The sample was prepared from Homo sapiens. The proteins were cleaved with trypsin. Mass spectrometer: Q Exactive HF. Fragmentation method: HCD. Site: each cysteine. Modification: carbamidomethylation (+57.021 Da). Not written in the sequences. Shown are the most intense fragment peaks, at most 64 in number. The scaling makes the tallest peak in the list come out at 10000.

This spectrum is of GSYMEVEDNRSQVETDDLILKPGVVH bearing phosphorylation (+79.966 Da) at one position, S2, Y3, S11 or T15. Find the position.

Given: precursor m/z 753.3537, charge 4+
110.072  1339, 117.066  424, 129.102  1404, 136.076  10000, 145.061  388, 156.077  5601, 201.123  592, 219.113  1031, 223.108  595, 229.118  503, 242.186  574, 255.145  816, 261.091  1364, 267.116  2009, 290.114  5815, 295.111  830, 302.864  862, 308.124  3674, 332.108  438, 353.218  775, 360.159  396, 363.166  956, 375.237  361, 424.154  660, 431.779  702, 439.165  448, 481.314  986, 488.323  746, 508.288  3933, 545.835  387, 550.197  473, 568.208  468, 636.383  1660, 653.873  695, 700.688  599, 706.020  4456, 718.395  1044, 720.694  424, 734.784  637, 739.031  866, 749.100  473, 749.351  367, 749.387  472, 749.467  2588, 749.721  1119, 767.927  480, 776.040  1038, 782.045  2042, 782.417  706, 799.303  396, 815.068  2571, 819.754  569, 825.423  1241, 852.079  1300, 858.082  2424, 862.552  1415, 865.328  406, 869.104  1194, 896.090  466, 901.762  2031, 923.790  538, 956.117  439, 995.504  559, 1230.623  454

The modification is placed on S11, which gives GSYMEVEDNRS(+79.97)QVETDDLILKPGVVH. There is a fit between y(12)(2+) at 653.873, y(13)(2+) at 718.395 and y(14)(2+) at 767.927 and S11, and none between y(12)(2+) at 653.873, y(13)(2+) at 718.395 and y(14)(2+) at 767.927 and T15. b(3) at 308.124, y(21)(3+) at 815.068 and y(22)(3+) at 858.082 will fit S11 but will not fit Y3. The modification must be on S11, not on S2, to fit b(3) at 308.124, y(21)(3+) at 815.068 and y(22)(3+) at 858.082.

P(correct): 99%
Matched peaks: {"immonium Y": 136.076, "b(3)-H2O": 290.114, "y(1)": 156.077, "y(5)": 508.288, "b(3)": 308.124, "y(7)": 749.467, "y(21)(3+)": 815.068, "y(22)(3+)": 858.082, "y(20)(3+)": 782.045, "y(23)(3+)": 901.762, "internal-YM-CO": 267.116, "y(6)": 636.383, "y(8)": 862.552, "internal-ME": 261.091, "immonium H": 110.072, "y(13)(2+)": 718.395, "y(19)(3+)": 739.031, "internal-YM": 295.111, "y(2)": 255.145, "internal-PGVV": 353.218, "y(9)(2+)": 488.323, "y(8)(2+)": 431.779, "y(12)(2+)": 653.873, "internal-YME": 424.154, "y(18)(3+)": 700.688, "internal-EV-CO": 201.123, "internal-LK": 242.186, "internal-EV": 229.118, "y(14)(2+)": 767.927, "p-NH3(4+)": 749.100, "b(5)-H2O": 550.197, "b(5)": 568.208, "b(4)": 439.165, "y(24)(3+)": 956.117, "internal-TDD": 332.108, "a(2)": 117.066, "internal-MEV": 360.159, "b(2)": 145.061, "y(10)(2+)": 545.835, "p-NH3(4+)+i": 749.351, "y(7)(2+)": 375.237}